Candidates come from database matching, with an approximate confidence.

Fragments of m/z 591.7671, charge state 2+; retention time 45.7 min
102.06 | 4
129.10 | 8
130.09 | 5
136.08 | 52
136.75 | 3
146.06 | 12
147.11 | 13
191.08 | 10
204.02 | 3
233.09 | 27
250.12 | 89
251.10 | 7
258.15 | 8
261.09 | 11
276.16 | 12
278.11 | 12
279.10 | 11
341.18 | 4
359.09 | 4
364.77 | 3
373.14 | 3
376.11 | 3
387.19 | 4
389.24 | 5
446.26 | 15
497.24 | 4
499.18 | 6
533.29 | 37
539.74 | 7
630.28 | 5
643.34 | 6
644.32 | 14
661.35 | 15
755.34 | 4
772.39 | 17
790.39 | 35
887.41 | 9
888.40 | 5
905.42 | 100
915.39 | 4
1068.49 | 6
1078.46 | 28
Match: NYDEQSGLEK
Reliability: very strong
Next best: -
Elemental formula: C49H75N13O21; Theoretical neutral mass: 1181.5200 Da; Precursor mass error: -0.3 ppm; Protein match: Protein SCO2, mitochondrial (SCO2, P38072); Position in protein: 265-274; Precursor neutral mass: 1181.520 Da
What each peak is:
102.06 | 4 <immonium E>
129.10 | 8 <y1-18>
130.09 | 5 <y1-17>
136.08 | 52 <immonium Y>
136.75 | 3 <unassigned>
146.06 | 12 <unassigned>
147.11 | 13 <y1>
191.08 | 10 <unassigned>
204.02 | 3 <unassigned>
233.09 | 27 <unassigned>
250.12 | 89 <a2>
251.10 | 7 <int. YD-28>
258.15 | 8 <y2-18>
261.09 | 11 <b2-17>
276.16 | 12 <y2>
278.11 | 12 <b2>
279.10 | 11 <int. YD>
341.18 | 4 <unassigned>
359.09 | 4 <unassigned>
364.77 | 3 <unassigned>
373.14 | 3 <int. DEQ>
376.11 | 3 <b3-17>
387.19 | 4 <y7-17^2+>
389.24 | 5 <y3>
446.26 | 15 <y4>
497.24 | 4 <unassigned>
499.18 | 6 <unassigned>
533.29 | 37 <y5>
539.74 | 7 <unassigned>
630.28 | 5 <unassigned>
643.34 | 6 <y6-18>
644.32 | 14 <y6-17>
661.35 | 15 <y6>
755.34 | 4 <unassigned>
772.39 | 17 <y7-18>
790.39 | 35 <y7>
887.41 | 9 <y8-18>
888.40 | 5 <y8-17>
905.42 | 100 <y8>
915.39 | 4 <unassigned>
1068.49 | 6 <y9>
1078.46 | 28 <unassigned>

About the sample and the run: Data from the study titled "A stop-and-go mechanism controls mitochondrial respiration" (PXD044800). Sample source (organism): Saccharomyces cerevisiae. Experimental condition: material: mitochondria. Proteolytic enzyme: trypsin. Instrument of acquisition: Orbitrap Exploris 480.